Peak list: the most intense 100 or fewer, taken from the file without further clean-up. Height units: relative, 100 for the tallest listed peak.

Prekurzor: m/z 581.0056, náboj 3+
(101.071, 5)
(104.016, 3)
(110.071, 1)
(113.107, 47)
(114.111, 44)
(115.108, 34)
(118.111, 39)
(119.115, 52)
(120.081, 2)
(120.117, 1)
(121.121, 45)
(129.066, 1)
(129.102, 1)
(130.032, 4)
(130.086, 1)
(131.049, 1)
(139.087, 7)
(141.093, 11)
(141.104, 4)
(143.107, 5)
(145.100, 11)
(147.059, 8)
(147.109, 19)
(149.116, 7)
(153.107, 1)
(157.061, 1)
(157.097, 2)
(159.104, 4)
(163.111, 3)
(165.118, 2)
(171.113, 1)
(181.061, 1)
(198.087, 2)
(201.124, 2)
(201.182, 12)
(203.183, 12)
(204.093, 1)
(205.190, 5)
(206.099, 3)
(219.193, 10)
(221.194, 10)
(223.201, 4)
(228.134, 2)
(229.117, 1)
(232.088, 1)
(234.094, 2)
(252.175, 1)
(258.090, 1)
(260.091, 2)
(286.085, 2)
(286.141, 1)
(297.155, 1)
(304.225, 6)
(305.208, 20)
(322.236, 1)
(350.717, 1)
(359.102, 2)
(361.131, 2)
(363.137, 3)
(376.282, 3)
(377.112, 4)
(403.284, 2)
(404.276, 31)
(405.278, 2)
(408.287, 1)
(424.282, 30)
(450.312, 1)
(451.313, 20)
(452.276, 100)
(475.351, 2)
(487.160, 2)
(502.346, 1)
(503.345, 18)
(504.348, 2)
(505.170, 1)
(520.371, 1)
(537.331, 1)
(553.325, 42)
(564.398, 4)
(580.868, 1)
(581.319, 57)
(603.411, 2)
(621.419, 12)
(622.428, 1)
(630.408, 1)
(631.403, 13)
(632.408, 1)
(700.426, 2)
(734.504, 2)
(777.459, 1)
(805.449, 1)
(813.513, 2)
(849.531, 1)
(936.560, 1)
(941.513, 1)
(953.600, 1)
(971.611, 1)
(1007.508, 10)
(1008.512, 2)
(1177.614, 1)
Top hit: [iTRAQ8plex]-VVQC[Propionamide]SDLGLK[iTRAQ8plex]
Assignment confidence: 0.90
Formula: C62[13C]14H133N19[15N]2O22S; Error: -6.6 ppm; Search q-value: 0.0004; Residues the ladder does not order: none
Peak annotations: y1 451.313 | y2 564.398 | y3 621.419 | y4 734.504 | y5 849.531 | y6 936.560 | b1 404.276 | b2 503.345 | b3 631.403 | b4 805.449 | b6 1007.508 | b8 1177.614 | a1 376.282 | a2 475.351 | a3 603.411 | a4 777.459 | internal C[Propionamide]SD-H2O 359.102 | internal C[Propionamide]SD 377.112 | internal QC[Propionamide]SD 505.170 | Imm-Q 101.071 | cleaved tag 305.208 | reporter ion 113.107 | reporter ion 114.111 | reporter ion 115.108 | reporter ion 118.111 | reporter ion 119.115 | reporter ion 120.117 | reporter ion 121.121 | b1 isotope 405.278 | b2 isotope 504.348 | y3 isotope 622.428 | b3 isotope 632.408 | b6 isotope 1008.512

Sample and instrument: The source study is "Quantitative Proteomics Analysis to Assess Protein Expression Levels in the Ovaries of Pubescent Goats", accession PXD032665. The analysed material came from Capra hircus. Recorded for this sample: strain: Anhui white goat; material: ovary; itraq mix: prepubertal and pubertal ovaries. Digested with trypsin. Measured on Q Exactive HF.